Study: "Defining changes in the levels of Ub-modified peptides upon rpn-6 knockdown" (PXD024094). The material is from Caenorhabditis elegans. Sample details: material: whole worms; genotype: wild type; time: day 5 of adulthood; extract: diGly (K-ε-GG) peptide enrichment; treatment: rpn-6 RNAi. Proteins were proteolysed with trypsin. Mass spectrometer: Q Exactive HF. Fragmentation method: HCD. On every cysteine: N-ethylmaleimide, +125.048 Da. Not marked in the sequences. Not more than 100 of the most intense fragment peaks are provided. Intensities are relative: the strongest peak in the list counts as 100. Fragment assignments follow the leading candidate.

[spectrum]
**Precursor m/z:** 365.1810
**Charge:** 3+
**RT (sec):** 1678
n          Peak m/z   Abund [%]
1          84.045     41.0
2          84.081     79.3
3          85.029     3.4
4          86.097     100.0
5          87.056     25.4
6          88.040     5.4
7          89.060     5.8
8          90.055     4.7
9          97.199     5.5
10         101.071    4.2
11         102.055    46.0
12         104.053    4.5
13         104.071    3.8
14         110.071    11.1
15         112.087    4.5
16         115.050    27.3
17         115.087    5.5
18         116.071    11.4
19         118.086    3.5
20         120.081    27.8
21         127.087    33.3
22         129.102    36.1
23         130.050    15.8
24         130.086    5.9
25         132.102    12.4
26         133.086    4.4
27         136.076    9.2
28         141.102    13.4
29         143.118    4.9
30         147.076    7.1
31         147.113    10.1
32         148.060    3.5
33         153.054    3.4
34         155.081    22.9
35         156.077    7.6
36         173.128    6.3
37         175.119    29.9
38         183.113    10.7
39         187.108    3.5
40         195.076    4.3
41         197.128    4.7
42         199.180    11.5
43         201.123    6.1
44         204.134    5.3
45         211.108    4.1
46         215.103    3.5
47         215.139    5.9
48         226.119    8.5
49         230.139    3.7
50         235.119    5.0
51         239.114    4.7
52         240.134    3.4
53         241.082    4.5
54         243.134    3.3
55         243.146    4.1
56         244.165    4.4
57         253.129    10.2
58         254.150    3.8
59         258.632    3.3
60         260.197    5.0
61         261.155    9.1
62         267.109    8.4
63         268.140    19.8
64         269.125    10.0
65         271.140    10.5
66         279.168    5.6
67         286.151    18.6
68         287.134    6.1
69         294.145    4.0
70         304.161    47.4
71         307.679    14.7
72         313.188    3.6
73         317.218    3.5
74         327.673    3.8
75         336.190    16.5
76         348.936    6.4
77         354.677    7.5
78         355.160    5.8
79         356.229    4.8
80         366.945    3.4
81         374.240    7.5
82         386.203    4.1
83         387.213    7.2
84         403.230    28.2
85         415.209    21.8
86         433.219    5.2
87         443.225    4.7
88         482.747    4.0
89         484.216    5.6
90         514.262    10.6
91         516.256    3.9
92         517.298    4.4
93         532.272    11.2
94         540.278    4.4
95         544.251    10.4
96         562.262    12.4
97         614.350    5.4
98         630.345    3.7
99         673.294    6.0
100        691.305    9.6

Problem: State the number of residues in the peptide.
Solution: 8 amino acid residues.

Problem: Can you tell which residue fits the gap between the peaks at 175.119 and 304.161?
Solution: The step is 129.042; glutamate (E) has residue mass 129.043 and matches it.

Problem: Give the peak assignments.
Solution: 84.045: imm E-H2O; 102.055: a1; 112.087: imm R-NH3; 120.081: imm F; 175.119: y1; 268.140: b2-H2O; 269.125: b2-NH3; 286.151: b2; 287.134: y2-NH3; 304.161: y2; 386.203: y3-NH3; 403.230: y3; 415.209: b3-H2O; 433.219: b3; 482.747: y7²⁺; 514.262: y4-H2O; 532.272: y4; 544.251: b4-H2O; 562.262: b4; 673.294: b5-H2O; 691.305: b5

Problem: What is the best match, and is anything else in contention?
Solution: ERFEEVER
Estimated confidence: 99%

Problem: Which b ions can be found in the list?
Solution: b2, b3, b4 and b5.